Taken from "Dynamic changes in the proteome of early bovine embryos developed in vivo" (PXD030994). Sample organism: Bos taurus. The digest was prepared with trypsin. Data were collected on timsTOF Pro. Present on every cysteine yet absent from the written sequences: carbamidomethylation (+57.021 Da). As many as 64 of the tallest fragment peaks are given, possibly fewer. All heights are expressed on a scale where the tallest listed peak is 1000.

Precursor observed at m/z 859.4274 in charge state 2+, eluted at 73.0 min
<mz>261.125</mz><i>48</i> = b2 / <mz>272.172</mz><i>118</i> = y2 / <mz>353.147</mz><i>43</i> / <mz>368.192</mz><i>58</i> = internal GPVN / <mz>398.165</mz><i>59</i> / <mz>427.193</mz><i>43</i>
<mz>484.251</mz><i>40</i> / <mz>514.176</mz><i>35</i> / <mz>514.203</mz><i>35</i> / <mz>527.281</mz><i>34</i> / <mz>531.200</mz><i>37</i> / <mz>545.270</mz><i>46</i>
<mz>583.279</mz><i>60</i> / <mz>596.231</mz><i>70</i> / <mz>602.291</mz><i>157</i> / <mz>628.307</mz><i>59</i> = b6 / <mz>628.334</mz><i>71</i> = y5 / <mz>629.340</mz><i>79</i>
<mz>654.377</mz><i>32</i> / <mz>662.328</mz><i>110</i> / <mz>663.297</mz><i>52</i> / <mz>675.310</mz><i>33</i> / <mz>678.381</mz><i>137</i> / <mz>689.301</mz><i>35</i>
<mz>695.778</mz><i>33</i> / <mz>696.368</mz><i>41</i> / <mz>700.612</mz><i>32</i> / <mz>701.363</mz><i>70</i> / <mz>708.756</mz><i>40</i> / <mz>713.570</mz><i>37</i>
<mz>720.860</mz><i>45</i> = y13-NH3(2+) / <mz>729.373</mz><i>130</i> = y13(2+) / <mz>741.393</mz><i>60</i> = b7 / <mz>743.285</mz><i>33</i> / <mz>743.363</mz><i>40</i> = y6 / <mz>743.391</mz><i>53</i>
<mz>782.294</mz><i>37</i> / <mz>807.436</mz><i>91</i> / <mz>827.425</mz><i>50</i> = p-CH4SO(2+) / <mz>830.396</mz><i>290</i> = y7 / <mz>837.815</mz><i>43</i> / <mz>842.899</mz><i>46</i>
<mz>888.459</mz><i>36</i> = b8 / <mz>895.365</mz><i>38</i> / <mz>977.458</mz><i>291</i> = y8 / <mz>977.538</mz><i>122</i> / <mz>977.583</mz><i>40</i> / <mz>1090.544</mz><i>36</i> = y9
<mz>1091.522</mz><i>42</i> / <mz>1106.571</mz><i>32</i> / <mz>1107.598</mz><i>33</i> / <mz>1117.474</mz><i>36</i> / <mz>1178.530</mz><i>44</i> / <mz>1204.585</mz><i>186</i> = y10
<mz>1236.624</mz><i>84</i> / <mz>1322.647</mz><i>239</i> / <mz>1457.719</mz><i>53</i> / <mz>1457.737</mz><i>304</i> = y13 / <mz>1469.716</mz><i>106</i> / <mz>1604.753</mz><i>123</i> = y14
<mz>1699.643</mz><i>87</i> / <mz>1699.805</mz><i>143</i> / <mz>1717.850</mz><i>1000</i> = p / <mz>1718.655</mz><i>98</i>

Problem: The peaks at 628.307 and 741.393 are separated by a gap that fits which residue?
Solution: Peak-to-peak difference 113.086; matches leucine or isoleucine (L/I), residue mass 113.084.

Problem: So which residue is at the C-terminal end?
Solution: Arginine, symbol R.

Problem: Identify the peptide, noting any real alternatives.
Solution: LM[Oxidation]GPVNLFSDENIPR, very strong

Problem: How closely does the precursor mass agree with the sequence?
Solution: The deviation from the calculated m/z of 859.4325 is -6.0 ppm.

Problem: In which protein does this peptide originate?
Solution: MYB binding protein 1a (MYBBP1A, E1BKX3), residues 236 to 250.

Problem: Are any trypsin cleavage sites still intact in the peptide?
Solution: It has none.